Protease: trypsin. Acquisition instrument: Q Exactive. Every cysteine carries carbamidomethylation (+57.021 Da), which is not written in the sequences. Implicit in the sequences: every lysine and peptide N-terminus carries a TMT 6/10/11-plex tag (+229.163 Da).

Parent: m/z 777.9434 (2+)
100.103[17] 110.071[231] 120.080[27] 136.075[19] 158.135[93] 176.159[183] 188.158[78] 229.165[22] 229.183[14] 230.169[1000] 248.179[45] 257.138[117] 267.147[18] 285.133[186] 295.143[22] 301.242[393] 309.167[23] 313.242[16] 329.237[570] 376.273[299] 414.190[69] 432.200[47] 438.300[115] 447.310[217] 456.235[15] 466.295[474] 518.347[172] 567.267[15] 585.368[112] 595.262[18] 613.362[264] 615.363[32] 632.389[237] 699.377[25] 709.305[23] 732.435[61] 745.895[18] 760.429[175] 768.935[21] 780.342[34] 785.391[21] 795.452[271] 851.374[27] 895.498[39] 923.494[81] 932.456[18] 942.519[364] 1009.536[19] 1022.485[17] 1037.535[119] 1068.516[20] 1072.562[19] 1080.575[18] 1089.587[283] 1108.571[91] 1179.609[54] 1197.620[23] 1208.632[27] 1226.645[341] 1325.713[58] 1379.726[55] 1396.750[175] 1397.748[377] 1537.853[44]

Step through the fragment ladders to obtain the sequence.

The neutral mass is 1553.872 Da for the 2+ precursor at m/z 777.9434.

Reading the y ions from the C-terminus, with water plus a proton (19.018) as the start:
y1 376.273: +357.255 = K(+229.16)
y2 447.310: +71.037 = A
y3 518.347: +71.037 = A
y4 632.389: +114.042 = N
y5 795.452: +163.063 = Y
y6 942.519: +147.067 = F
y7 1089.587: +147.068 = F
y8 1226.645: +137.058 = H
From the last y ion up to MH+: 328.23 = V with the terminal +229.16

Start at 1.007 (a proton) and follow the b series from the N-terminus:
b1 329.237: +328.230 = V with the terminal +229.16
b2 466.295: +137.058 = H
b3 613.362: +147.067 = F
b4 760.429: +147.067 = F
b5 923.494: +163.065 = Y
b6 1037.535: +114.041 = N
b7 1108.571: +71.036 = A
b8 1179.609: +71.038 = A
The whole peptide (MH+ - H2O) lies 357.26 above the last b ion, matching K(+229.16)

The spectrum is assigned to VHFFYNAAK, calculated mass 1553.876 Da.

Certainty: 0.99
Peak annotations:
376.273 → y(1)
447.310 → y(2)
518.347 → y(3)
632.389 → y(4)
795.452 → y(5)
942.519 → y(6)
1089.587 → y(7)
1226.645 → y(8)
329.237 → b(1)
466.295 → b(2)
613.362 → b(3)
760.429 → b(4)
923.494 → b(5)
1037.535 → b(6)
1108.571 → b(7)
1179.609 → b(8)
615.363 → y(4)-NH3
1072.562 → y(7)-NH3
301.242 → a(1)
438.300 → a(2)
585.368 → a(3)
732.435 → a(4)
895.498 → a(5)
1009.536 → a(6)
1080.575 → a(7)
768.935 → precursor-H2O++
257.138 → int(HF-CO)
267.147 → int(FF-CO)
285.133 → int(HF)
295.143 → int(FF)
432.200 → int(HFF)
595.262 → int(HFFY)
110.071 → imm(H)
120.080 → imm(F)
136.075 → imm(Y)
230.169 → whole tag